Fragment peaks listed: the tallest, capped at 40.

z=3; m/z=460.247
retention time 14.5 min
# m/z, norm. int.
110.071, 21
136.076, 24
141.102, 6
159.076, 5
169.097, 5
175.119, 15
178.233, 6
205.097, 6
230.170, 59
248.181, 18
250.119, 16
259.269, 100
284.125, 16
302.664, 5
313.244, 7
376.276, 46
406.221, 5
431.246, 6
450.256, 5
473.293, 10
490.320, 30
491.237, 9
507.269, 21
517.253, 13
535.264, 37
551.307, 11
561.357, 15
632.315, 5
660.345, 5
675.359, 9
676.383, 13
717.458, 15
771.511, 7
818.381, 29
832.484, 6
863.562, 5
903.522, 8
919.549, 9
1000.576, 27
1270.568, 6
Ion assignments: 136.076 immonium Y, 230.170 intact tag, 284.125 PAD internal, 376.276 y(1), 473.293 y(2)-NH3, 490.320 y(2), 507.269 a(5), 517.253 b(5)-H2O, 535.264 b(5), 561.357 y(3), 632.315 b(6), 676.383 y(4), 818.381 b(8)
Best match: GRGYTPADANK[TMT6plex]
Est. probability: 0.99
Alternatives: nothing close
Formula: C56[13C]4H96N17[15N]O19 | Calculated monoisotopic mass: 1377.7204 Da | Backbone bonds with an ion: 6 of 10 | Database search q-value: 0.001 | Protein's organism: Bacillus subtilis | Neutral mass: 1377.719 Da | Order not fixed by the main ion series: G1-T5

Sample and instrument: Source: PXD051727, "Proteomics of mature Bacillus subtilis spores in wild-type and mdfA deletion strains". This sample is of Bacillus subtilis PY79 origin. Experimental condition: strain: PY79; material: mature spores; extract: high pH reversed-phase peptide fraction; fraction: 2. The peptides result from digestion with trypsin. Note that the instrument was Orbitrap Fusion.